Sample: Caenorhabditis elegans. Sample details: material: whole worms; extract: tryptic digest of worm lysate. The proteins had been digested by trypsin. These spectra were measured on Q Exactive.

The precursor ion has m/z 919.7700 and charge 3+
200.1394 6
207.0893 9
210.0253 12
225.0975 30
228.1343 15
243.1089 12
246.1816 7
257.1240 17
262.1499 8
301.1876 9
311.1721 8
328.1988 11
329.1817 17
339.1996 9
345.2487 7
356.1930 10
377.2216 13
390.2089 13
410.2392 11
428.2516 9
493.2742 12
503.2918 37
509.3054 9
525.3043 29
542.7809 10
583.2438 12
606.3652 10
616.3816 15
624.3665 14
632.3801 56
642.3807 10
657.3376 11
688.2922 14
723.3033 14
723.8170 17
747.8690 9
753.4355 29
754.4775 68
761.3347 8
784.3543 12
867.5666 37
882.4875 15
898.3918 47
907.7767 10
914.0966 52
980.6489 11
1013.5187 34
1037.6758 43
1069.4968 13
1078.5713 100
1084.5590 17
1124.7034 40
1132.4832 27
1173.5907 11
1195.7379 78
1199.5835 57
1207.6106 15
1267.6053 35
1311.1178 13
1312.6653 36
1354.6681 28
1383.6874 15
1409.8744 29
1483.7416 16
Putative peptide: HSTEQSLDYANQAIDAMEHILQSR
Assignment confidence: 0.99
Mods: none
Formula: C115H181N35O42S
Share of listed intensity explained: 35%
Bond coverage: 15 of 23
Protein match: Aminopeptidase-like protein AC3.5 (AC3.5, Q17405)
Protein positions: 419-442
Species: Caenorhabditis elegans
Residues the ladder does not order: H1-S2, T3-Q5, S6-D8, Y9-A10, N11-Q12, S23-R24
Peak labels:
- 1199.5835: y10
- 914.0966: prec-NH3^3+
- 898.3918: b8
- 503.2918: y4
- 1312.6653: y11
- 1013.5187: y8
- 225.0975: b2
- 753.4355: y6
- 1132.4832: b10
- 1084.5590: y9
- 1383.6874: y12
- 882.4875: y7
- 616.3816: y5
- 390.2089: y3
- 377.2216: y6^2+
- 493.2742: int. EHIL
- 583.2438: b5
- 542.7809: y9^2+
- 747.8690: y13-NH3^2+
- 207.0893: b2-H2O
- 262.1499: y2
Likely co-fragmented peptide: TAGVVTIASGILPQLAVVK/2 at m/z 919.06, with y2 246.1816, b4 329.1817, y3 345.2487, b5 428.2516, b7 642.3807, y7 754.4775, y8 867.5666, y9 980.6489, y10 1037.6758, y11 1124.7034, y12 1195.7379, y14 1409.8744